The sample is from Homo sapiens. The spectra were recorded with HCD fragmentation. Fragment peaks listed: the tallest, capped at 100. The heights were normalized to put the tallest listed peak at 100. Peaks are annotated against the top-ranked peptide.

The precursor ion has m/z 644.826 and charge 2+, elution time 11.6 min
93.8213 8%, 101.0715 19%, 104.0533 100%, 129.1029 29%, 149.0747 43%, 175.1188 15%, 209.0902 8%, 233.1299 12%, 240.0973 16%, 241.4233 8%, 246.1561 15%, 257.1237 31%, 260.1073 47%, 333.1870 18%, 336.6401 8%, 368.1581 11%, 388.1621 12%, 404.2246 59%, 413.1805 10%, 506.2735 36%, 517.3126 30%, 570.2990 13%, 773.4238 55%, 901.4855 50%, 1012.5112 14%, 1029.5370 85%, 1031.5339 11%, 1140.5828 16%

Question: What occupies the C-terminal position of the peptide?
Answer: Residue: arginine (R).

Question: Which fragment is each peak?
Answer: 175.1188 -> y1, 246.1561 -> y2, 333.1870 -> y3, 404.2246 -> y4, 517.3126 -> y5, 773.4238 -> y7, 901.4855 -> y8, 1029.5370 -> y9, 260.1073 -> b2, 388.1621 -> b3, 1012.5112 -> y9-NH3, 506.2735 -> y9-H2O²⁺, 1140.5828 -> y10-NH3, 570.2990 -> y10-H2O²⁺, 257.1237 -> int. QQ, 101.0715 -> imm. Q, 104.0533 -> imm. M

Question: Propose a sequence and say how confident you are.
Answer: MQQQQQLASAR
Confidence in the match: 0.99

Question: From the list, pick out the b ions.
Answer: b2 and b3.

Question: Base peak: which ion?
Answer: The ion imm. M gives the peak at m/z 104.0533; it corresponds to the immonium ion of methionine.

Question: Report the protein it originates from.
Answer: Chromatin target of PRMT1 protein (CHTOP, Q9Y3Y2), residues 41 to 51.